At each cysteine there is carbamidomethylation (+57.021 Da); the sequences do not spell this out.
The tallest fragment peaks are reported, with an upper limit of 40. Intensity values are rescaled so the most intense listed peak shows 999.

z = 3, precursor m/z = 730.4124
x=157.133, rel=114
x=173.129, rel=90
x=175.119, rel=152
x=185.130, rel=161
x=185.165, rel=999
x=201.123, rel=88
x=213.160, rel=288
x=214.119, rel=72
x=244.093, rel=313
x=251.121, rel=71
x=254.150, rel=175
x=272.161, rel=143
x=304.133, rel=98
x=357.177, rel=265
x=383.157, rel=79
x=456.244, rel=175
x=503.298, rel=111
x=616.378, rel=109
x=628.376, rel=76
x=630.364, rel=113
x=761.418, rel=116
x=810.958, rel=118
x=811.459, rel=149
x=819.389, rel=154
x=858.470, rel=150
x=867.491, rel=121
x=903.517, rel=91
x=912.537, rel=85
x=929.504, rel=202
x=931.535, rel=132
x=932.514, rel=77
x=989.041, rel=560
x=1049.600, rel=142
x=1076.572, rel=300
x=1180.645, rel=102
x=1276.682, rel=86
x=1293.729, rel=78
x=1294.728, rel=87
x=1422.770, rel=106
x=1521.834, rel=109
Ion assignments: 157.133: int. AL-CO, 185.130: int. AL, 185.165: a2, 213.160: b2, 244.093: int. DGA, 357.177: int. DGAL, 456.244: b5, 761.418: y12++, 810.958: y13++, 811.459: y13++ isotope, 867.491: y14++, 912.537: y7, 931.535: y16++, 989.041: y17++, 1049.600: y8, 1180.645: y9, 1276.682: y10-NH3, 1293.729: y10, 1294.728: y10 isotope, 1422.770: y11, 1521.834: y12
Peptide call: LVDGALVVELMHNRPVWLK
Estimated confidence: 99%
Theoretical neutral mass: 2188.2191 Da
Precursor mass error: -1.7 ppm
Precursor neutral mass: 2188.215 Da

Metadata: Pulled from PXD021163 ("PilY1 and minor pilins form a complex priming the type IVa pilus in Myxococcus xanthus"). The sample was prepared from Myxococcus xanthus DK 1622. The sample: strain: DK1622 derivative. The protein sample was treated with trypsin for digestion. These spectra were measured on Q Exactive.